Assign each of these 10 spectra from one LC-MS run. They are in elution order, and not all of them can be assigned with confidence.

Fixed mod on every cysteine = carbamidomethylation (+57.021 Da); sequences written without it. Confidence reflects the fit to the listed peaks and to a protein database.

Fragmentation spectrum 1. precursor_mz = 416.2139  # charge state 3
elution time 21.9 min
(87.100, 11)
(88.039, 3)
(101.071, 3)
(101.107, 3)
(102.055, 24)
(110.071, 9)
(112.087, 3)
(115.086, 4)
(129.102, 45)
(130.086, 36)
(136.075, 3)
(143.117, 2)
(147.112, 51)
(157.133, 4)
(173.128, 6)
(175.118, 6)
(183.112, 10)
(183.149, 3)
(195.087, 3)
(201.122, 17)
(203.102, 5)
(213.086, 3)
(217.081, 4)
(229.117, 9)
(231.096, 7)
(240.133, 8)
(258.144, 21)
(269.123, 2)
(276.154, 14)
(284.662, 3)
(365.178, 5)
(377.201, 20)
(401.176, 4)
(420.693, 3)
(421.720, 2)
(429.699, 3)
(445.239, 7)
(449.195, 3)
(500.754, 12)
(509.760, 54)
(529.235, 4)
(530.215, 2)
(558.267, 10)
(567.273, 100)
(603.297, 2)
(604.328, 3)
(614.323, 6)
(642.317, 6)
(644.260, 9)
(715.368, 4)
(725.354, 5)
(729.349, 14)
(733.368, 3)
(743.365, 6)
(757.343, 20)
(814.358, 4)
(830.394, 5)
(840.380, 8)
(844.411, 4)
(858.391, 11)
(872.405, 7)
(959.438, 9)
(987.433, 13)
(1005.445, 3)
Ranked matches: {"LDEREGGITEK": "near certain, 99%"}
Calculated mass: 1245.6201 Da
Bonds covered: 9 of 10
From protein: Triosephosphate isomerase (TPI1, A0A671Y7U2)
Assigned peaks: 567.273 = y10++, 509.760 = y9++, 147.112 = y1, 129.102 = y1-H2O, 130.086 = y1-NH3, 102.055 = Imm-E, 258.144 = y2-H2O, 757.343 = b7, 377.201 = y3, 201.122 = a2, 276.154 = y2, 729.349 = a7, 500.754 = y9-H2O++, 558.267 = y10-H2O++, 229.117 = b2, 445.239 = y8++, 231.096 = TE internal, 203.102 = TE-CO internal, 401.176 = DER internal, 604.328 = y6, 733.368 = y7, 101.107 = Imm-K, 112.087 = Imm-R-NH3, 213.086 = TE-H2O internal, 88.039 = Imm-D, 530.215 = DERE internal

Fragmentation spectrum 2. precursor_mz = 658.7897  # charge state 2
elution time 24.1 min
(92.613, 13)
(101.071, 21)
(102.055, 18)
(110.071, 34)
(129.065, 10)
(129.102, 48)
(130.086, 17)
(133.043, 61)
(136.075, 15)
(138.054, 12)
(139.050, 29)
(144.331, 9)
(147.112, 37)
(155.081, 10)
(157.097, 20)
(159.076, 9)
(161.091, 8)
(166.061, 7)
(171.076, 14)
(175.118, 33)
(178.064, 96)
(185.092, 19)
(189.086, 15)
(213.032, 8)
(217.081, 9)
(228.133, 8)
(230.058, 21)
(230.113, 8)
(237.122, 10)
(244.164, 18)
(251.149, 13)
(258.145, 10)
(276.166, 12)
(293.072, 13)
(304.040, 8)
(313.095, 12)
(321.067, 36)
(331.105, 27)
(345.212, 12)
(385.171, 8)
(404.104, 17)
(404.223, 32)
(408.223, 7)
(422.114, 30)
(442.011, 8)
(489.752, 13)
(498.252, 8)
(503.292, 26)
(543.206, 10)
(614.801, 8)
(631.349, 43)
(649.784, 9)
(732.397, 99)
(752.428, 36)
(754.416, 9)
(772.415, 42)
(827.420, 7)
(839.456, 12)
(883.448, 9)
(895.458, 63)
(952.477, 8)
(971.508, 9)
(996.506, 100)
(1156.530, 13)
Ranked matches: {"CCTYTQVQTR": "near certain, 99%"}
Calculated mass: 1315.5649 Da
Bonds covered: 9 of 9
From protein: Transcription elongation factor (TCEA1, A0A671V9D9)
Assigned peaks: 996.506 = y8, 732.397 = y6, 895.458 = y7, 133.043 = a1, 631.349 = y5, 321.067 = b2, 175.118 = y1, 404.223 = y3, 422.114 = b3, 503.292 = y4, 101.071 = Imm-Q, 404.104 = b3-H2O, 136.075 = Imm-Y, 489.752 = y8-H2O++, 1156.530 = y9, 293.072 = a2, 276.166 = y2, 649.784 = p-H2O++, 230.113 = TQ internal, 228.133 = QV internal

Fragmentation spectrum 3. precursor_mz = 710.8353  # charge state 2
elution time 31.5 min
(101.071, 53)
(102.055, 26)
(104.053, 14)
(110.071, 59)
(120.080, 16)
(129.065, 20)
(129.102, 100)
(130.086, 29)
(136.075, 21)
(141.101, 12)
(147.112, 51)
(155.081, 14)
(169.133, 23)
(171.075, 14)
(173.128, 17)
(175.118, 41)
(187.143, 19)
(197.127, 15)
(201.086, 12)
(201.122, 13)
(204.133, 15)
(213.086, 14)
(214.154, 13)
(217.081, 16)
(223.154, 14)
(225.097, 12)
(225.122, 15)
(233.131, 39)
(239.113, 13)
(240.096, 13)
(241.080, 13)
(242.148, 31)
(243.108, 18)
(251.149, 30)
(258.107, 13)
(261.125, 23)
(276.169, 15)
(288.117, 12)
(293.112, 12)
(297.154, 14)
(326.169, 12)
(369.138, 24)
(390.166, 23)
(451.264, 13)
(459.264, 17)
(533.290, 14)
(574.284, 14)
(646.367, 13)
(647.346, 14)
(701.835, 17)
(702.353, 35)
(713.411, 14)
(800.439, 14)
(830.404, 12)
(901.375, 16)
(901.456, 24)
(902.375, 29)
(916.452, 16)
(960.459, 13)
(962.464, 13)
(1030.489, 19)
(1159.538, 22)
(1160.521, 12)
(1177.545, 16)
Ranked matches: {"M[Oxidation]LEEAQGADVQGR as its M+1 isotope": "likely, 80%", "something else": "long shot, 20%"}
Assigned peaks: 101.071 = Imm-Q, 175.118 = y1, 233.131 = a2, 702.353 = y7, 102.055 = Imm-E, 901.456 = y9, 390.166 = b3, 261.125 = b2, 1159.538 = y11, 1030.489 = y10, 459.264 = y4, 197.127 = b2-CH4SO, 104.053 = Imm-M, 574.284 = y5, 830.404 = y8, 326.169 = b3-CH4SO

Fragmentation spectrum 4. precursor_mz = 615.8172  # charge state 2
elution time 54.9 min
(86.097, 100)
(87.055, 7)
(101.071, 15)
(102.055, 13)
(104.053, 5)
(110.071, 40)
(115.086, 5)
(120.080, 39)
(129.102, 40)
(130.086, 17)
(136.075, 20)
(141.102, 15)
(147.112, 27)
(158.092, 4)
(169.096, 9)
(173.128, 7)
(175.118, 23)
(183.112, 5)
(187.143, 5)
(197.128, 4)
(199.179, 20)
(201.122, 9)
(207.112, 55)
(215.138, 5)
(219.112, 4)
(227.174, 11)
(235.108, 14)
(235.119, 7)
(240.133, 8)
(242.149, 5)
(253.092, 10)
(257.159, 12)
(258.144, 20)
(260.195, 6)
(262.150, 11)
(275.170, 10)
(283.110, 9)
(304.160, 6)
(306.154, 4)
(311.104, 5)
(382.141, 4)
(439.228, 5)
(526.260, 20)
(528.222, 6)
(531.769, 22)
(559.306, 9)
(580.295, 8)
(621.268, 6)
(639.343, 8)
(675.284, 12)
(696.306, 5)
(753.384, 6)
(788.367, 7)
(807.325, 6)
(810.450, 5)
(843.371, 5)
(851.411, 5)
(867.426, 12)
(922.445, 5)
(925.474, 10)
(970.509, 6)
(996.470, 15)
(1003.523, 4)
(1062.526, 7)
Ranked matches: {"APHDFQFIQK": "near certain, 99%"}
Calculated mass: 1229.6193 Da
Bonds covered: 8 of 9
From protein: dipeptidyl-peptidase IV (DPP9, A0A671VDL2)
Assigned peaks: 86.097 = Imm-L/I, 129.102 = y1-H2O, 110.071 = Imm-H, 120.080 = Imm-F, 147.112 = y1, 531.769 = y8++, 258.144 = y2-NH3, 130.086 = y1-NH3, 101.071 = Imm-Q, 141.102 = a2, 257.159 = y2-H2O, 275.170 = y2, 253.092 = HD internal, 925.474 = y7, 169.096 = b2, 580.295 = y9++, 1062.526 = y8, 235.119 = PH internal, 843.371 = b7, 810.450 = y6, 696.306 = b6, 242.149 = IQ internal, 306.154 = b3
Probably co-isolated: M[Oxidation]YAYEPSDIK [z=2] - 260.195 = y2, 311.104 = b2, 382.141 = b3, 559.306 = y5, 851.411 = y7, 922.445 = y8

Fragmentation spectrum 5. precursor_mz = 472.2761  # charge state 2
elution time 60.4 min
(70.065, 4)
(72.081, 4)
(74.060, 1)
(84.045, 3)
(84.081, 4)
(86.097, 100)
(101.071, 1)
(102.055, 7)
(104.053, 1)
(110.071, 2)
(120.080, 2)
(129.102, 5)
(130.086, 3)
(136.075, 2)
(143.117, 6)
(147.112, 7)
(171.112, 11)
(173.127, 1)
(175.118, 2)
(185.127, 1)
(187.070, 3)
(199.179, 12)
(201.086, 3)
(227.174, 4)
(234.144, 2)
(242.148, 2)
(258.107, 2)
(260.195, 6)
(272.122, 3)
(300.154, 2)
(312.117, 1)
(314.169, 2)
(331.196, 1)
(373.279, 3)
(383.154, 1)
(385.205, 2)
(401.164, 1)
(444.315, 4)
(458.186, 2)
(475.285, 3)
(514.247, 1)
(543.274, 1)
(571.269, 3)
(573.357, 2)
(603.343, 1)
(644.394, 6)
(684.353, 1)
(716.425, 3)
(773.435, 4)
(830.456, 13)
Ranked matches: {"LGEAEALLK": "near certain, 99%"}
Calculated mass: 942.5386 Da
Bonds covered: 8 of 8
From protein: Envoplakin a (evpla, A0A671YGU6)
Assigned peaks: 86.097 = Imm-L/I, 830.456 = y8, 199.179 = LL-CO internal, 171.112 = b2, 102.055 = Imm-E, 147.112 = y1, 260.195 = y2, 143.117 = a2, 644.394 = y6, 129.102 = y1-H2O, 773.435 = y7, 84.081 = Imm-K-NH3, 227.174 = LL internal, 444.315 = y4, 130.086 = y1-NH3, 201.086 = EA internal, 373.279 = y3, 272.122 = AEA internal, 84.045 = Imm-E-H2O, 571.269 = b6, 187.070 = GE internal, 573.357 = y5, 258.107 = GEA internal, 300.154 = b3, 385.205 = AEAL internal, 314.169 = EAL internal, 401.164 = EAEA internal, 185.127 = AL internal, 543.274 = a6, 684.353 = b7

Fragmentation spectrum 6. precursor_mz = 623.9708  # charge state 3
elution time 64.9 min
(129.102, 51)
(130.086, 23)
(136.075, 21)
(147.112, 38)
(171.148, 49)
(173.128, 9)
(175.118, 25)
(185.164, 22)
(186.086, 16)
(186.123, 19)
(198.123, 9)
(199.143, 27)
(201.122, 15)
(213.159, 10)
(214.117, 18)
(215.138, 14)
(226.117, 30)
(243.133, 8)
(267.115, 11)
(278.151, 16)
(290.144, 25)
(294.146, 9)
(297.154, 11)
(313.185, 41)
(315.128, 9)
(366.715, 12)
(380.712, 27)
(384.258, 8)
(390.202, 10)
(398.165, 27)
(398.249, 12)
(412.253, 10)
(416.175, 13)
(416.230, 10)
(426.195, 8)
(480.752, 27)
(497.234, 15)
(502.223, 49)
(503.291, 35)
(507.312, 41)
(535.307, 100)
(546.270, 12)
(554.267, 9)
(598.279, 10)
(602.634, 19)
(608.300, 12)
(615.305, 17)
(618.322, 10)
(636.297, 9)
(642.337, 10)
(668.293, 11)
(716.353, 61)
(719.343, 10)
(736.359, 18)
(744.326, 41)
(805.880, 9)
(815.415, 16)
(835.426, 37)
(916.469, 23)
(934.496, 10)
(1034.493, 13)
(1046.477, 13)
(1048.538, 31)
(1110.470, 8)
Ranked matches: {"RLQHPQAEM[Oxidation]IEQDMK": "very likely, 85%", "RLQHPQAEMIEQDM[Oxidation]K": "long shot, 10%"}
Too few site-determining ions to place the modification firmly.
Calculated mass: 1868.8873 Da
Bonds covered: 8 of 14
From protein: Periplakin (PPL, A0A671V0I1)
Assigned peaks for the leading candidate: 535.307 = b4, 129.102 = y1-H2O, 507.312 = a4, 147.112 = y1, 480.752 = b8++, 380.712 = b6++, 130.086 = y1-NH3, 602.634 = p-CH4SO+++, 278.151 = y2, 1046.477 = y9-CH4SO, 398.249 = b3, 668.293 = y11++, 297.154 = PQA internal, 416.230 = b7++, 636.297 = y11-CH4SO++, 554.267 = b9++, 1110.470 = y9, 426.195 = PQAE internal

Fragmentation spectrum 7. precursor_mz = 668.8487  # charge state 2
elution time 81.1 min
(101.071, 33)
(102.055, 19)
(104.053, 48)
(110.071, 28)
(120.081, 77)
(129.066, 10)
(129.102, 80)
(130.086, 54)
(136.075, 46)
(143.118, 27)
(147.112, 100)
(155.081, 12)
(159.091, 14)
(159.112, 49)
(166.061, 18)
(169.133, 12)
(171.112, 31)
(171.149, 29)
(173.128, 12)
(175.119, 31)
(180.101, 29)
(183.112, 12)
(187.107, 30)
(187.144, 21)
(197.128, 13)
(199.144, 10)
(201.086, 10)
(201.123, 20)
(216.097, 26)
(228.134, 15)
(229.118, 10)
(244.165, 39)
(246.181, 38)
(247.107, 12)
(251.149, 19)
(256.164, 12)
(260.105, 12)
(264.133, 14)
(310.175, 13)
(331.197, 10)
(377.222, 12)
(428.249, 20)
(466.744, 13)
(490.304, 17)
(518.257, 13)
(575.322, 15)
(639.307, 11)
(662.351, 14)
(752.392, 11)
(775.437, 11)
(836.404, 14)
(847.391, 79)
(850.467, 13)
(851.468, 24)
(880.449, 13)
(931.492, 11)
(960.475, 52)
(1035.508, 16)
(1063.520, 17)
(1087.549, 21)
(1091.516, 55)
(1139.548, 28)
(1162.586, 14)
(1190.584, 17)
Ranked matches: {"GFLREEDIMVK": "very likely, 90%"}
Calculated mass: 1335.6857 Da
Bonds covered: 4 of 10
From protein: Cystathionine beta-synthase (CBS, A0A671XCX4)
Assigned peaks: 147.112 = y1, 129.102 = y1-H2O, 847.391 = b7, 120.081 = Imm-F, 1091.516 = b9, 130.086 = y1-NH3, 960.475 = b8, 104.053 = Imm-M, 246.181 = y2, 102.055 = Imm-E, 1190.584 = b10, 1063.520 = a9, 490.304 = y4, 1162.586 = a10, 377.222 = y3

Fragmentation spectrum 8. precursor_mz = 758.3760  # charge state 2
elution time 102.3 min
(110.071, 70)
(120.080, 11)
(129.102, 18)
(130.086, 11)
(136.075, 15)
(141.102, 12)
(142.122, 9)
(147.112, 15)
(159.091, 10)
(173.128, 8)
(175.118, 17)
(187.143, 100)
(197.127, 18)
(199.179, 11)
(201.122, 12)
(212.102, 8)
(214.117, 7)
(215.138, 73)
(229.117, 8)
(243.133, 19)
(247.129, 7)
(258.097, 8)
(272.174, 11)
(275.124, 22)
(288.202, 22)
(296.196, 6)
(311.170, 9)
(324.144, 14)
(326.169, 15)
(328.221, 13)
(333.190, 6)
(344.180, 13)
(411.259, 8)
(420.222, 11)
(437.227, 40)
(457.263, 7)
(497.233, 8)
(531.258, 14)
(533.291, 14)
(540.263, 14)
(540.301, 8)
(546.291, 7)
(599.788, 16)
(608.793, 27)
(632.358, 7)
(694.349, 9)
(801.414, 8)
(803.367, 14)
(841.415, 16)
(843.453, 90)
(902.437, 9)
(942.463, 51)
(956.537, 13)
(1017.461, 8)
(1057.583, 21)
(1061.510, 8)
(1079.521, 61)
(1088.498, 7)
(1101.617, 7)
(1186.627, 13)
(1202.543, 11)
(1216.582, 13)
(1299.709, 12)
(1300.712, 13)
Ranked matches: {"LTVNADVGYYSWK": "near certain, 99%"}
Calculated mass: 1514.7405 Da
Bonds covered: 9 of 12
From protein: START domain-containing protein 10 (STARD10, A0A671VT45)
Assigned peaks: 187.143 = a2, 215.138 = b2, 197.127 = b2-H2O, 129.102 = y1-H2O, 136.075 = Imm-Y, 147.112 = y1, 803.367 = y6, 1202.543 = y10, 130.086 = y1-NH3, 420.222 = y3, 159.091 = Imm-W, 902.437 = y7, 1017.461 = y8, 1088.498 = y9, 296.196 = b3-H2O, 333.190 = y2
Probably co-isolated: TILETLPNVGETVK [z=2] - 328.221 = b3, 457.263 = b4, 533.291 = y5, 632.358 = y6, 843.453 = y8, 956.537 = y9, 1057.583 = y10, 1186.627 = y11, 1299.709 = y12

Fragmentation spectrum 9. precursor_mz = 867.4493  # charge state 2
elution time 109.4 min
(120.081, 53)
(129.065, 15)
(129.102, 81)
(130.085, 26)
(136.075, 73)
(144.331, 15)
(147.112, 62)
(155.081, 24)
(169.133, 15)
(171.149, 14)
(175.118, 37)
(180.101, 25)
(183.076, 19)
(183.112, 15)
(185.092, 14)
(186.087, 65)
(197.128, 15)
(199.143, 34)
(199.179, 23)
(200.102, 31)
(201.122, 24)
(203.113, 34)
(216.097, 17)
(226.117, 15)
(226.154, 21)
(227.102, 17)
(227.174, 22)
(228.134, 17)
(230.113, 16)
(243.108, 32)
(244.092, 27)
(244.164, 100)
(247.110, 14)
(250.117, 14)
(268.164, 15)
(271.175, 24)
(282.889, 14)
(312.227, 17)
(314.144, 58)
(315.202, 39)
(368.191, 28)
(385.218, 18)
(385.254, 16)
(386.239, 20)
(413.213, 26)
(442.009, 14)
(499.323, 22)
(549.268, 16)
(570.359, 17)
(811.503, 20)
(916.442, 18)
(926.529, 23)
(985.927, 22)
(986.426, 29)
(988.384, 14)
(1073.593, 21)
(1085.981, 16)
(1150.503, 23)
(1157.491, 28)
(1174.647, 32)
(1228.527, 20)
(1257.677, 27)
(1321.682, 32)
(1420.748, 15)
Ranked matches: {"AGGQVM[Oxidation]TFDQLALAAPK": "near certain, 99%"}
Calculated mass: 1732.8818 Da
Bonds covered: 14 of 16
From protein: Ribosomal protein L18 (RPL18, A0A671XAA5)
Assigned peaks: 244.164 = y2, 129.102 = y1-H2O, 186.087 = b3, 147.112 = y1, 314.144 = b4, 120.081 = Imm-F, 315.202 = y3, 243.108 = GGQ internal, 1174.647 = y11, 1321.682 = y12, 1257.677 = y12-CH4SO, 413.213 = b5, 130.085 = y1-NH3, 926.529 = y9, 499.323 = y5, 226.154 = y2-H2O, 1073.593 = y10, 386.239 = y4, 811.503 = y8, 385.218 = a5, 570.359 = y6, 129.065 = b2, 1420.748 = y13

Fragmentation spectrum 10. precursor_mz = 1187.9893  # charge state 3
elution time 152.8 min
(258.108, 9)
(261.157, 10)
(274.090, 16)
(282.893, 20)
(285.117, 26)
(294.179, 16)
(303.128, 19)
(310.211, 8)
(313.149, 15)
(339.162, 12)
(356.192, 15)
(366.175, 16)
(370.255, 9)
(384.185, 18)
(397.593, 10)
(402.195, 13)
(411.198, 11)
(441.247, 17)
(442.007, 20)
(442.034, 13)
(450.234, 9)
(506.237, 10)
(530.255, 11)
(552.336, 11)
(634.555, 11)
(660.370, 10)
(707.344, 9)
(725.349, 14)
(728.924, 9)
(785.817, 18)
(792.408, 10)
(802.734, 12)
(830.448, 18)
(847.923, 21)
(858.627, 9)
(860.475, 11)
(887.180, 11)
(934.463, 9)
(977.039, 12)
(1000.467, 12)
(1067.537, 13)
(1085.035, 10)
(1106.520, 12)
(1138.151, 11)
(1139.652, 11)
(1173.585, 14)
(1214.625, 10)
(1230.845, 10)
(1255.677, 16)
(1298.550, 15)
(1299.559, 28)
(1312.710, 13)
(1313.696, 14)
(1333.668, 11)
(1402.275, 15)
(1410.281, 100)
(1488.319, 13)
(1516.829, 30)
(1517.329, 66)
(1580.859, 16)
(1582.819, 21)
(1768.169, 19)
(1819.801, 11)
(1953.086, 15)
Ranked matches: {"ASGSVQGGVPVLLELSDSVFRQPVSLTGNLLFFK": "very likely, 90%"}
Calculated mass: 3560.9243 Da
Bonds covered: 10 of 33
From protein: D-3-phosphoglycerate dehydrogenase (PHGDH, A0A671YUI3)
Assigned peaks: 1410.281 = y25++, 1517.329 = y28++ isotope, 1516.829 = y28++, 285.117 = b4-H2O, 303.128 = b4, 384.185 = b5-H2O, 441.247 = y3, 1255.677 = b25++, 1580.859 = y29++, 294.179 = y2, 1953.086 = y17, 725.349 = b9-H2O, 402.195 = b5, 1488.319 = y27++, 977.039 = y17++, 1139.652 = y10, 530.255 = b6, 552.336 = PVLLE internal, 310.211 = PVL internal

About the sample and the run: Material from Sparus aurata was analysed. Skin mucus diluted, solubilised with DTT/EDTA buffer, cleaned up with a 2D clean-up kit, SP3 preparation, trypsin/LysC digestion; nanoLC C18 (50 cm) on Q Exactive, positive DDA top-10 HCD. Conditions of this sample: material: skin mucus; treatment: hypoxia. Protease for the digest: trypsin. The instrument was Q Exactive.